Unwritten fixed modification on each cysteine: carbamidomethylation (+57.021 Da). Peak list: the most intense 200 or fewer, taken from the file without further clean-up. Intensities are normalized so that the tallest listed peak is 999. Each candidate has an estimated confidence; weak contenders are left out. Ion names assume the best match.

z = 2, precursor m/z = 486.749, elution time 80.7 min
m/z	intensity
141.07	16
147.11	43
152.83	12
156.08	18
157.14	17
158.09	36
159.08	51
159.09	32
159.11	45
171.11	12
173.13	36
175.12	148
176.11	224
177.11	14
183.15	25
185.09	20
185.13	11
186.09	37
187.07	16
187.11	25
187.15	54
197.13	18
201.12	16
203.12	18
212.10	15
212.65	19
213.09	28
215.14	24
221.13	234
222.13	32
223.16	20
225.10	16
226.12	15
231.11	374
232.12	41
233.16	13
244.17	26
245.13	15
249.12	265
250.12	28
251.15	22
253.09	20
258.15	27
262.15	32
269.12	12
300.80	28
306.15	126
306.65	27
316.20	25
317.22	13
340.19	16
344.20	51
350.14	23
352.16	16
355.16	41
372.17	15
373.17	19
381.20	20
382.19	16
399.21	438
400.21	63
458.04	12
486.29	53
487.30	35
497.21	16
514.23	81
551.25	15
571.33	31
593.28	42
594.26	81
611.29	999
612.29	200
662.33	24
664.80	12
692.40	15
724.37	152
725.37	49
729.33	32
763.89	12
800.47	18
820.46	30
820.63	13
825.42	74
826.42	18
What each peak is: 175.12 (y1+ +R), 262.15 (y2+ +S), 399.21 (y3+ +H), 514.23 (y4+ +D), 611.29 (y5+ +P), 306.15 (y5++), 724.37 (y6+ +I), 825.42 (y7+ +T), 249.12 (b2+ +FT), 158.09 (y1-NH3+), 245.13 (y2-NH3+), 381.20 (y3-H2O+), 382.19 (y3-NH3+), 497.21 (y4-NH3+), 593.28 (y5-H2O+), 594.26 (y5-NH3+), 231.11 (b2-H2O+), 344.20 (b3-H2O+), 221.13 (a2+), 185.09 (internal PD-CO), 187.15 (internal TI-CO), 197.13 (internal TI-H2O), 213.09 (internal PD), 215.14 (internal TI), 225.10 (internal HS), 253.09 (internal DH), 350.14 (internal PDH), 222.13 (a2+ isotope), 232.12 (b2-H2O+ isotope), 250.12 (b2+ isotope), 306.65 (y5++ isotope), 400.21 (y3+ isotope), 612.29 (y5+ isotope), 725.37 (y6+ isotope), 826.42 (y7+ isotope)
Sequences that fit:
#1 FTIPDHSR: 99%
Mods: none
Monoisotopic mass: 971.4825 Da
Share of listed intensity explained: 75%
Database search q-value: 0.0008
Precursor neutral mass: 971.483 Da
Peptide ends: one end was not made by the enzyme
Residues whose order the peaks leave open: none

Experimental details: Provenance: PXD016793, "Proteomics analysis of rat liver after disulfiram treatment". Sampled organism(s): Rattus norvegicus. Sample conditions: strain: Sprague-Dawley; material: liver; treatment: disulfiram; dose: 100 mg/kg body weight; medium: standard diet; time: 12 weeks. The digesting enzyme was trypsin. Data were collected with HCD fragmentation on Q Exactive.